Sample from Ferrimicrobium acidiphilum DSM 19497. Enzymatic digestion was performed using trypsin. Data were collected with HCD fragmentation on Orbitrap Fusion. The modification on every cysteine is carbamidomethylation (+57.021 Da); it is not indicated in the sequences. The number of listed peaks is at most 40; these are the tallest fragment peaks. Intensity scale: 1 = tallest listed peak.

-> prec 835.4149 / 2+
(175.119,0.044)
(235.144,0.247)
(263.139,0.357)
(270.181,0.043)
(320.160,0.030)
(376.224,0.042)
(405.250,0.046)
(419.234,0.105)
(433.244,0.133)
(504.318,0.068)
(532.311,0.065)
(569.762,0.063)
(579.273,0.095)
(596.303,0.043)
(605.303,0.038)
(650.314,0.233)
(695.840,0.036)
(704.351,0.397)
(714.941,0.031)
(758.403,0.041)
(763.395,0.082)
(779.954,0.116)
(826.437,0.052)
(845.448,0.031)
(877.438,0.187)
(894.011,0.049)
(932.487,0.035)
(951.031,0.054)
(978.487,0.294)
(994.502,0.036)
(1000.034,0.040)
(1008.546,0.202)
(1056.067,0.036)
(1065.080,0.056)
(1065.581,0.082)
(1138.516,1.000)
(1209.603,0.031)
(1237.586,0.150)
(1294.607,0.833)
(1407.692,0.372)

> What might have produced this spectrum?
YVIGVCTNIACMLR (prob. 99%)

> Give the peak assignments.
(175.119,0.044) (y1+)
(235.144,0.247) (a2+)
(263.139,0.357) (b2+)
(270.181,0.043) (int VIG)
(320.160,0.030) (?)
(376.224,0.042) (b3+)
(405.250,0.046) (a4+)
(419.234,0.105) (?)
(433.244,0.133) (b4+)
(504.318,0.068) (a5+)
(532.311,0.065) (b5+)
(569.762,0.063) (y9++)
(579.273,0.095) (y4+)
(596.303,0.043) (?)
(605.303,0.038) (?)
(650.314,0.233) (y5+)
(695.840,0.036) (y12-NH3++)
(704.351,0.397) (y12++)
(714.941,0.031) (?)
(758.403,0.041) (?)
(763.395,0.082) (y6+)
(779.954,0.116) (?)
(826.437,0.052) (?)
(845.448,0.031) (?)
(877.438,0.187) (y7+)
(894.011,0.049) (?)
(932.487,0.035) (?)
(951.031,0.054) (?)
(978.487,0.294) (y8+)
(994.502,0.036) (?)
(1000.034,0.040) (?)
(1008.546,0.202) (?)
(1056.067,0.036) (?)
(1065.080,0.056) (?)
(1065.581,0.082) (?)
(1138.516,1.000) (y9+)
(1209.603,0.031) (?)
(1237.586,0.150) (y10+)
(1294.607,0.833) (y11+)
(1407.692,0.372) (y12+)

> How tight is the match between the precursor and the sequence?
A theoretical m/z of 835.4148 puts the error at +0.2 ppm.